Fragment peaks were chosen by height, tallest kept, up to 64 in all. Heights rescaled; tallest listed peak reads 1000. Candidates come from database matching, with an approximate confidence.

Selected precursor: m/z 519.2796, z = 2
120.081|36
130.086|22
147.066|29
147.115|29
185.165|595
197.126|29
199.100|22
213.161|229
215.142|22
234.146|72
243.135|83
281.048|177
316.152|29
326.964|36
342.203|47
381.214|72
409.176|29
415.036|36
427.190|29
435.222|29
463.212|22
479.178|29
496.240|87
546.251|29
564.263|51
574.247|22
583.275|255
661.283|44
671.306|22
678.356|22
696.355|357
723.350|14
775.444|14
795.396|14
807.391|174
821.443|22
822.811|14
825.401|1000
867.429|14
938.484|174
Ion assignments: 147.115 [y1] | 234.146 [y2] | 381.214 [y3] | 496.240 [y4] | 583.275 [y5] | 696.355 [y6] | 825.401 [y7] | 938.484 [y8] | 213.161 [b2] | 342.203 [b3] | 130.086 [y1-NH3] | 678.356 [y6-H2O] | 807.391 [y7-H2O] | 185.165 [a2] | 215.142 [internal IE-CO] | 243.135 [internal IE] | 316.152 [internal LSD] | 120.081 [immonium F]
Peptide: VIELSDFSK
Match probability: 0.99
Runners-up: none
PTMs: none
Calculated monoisotopic mass: 1036.5441 Da
Explained intensity: 82%
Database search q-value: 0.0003
Protein: Uncharacterized protein LOC101510342 isoform X1 (LOC101510342, A0A1S3E290)
Location: 271-279
Protein's organism: Cicer arietinum
Observed mass: 1036.545 Da
Residues the ladder does not order: none

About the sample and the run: Sample source (organism): Cicer arietinum. The peptides come from proteins digested with trypsin. Measurements were performed with TripleTOF 6600 as the instrument.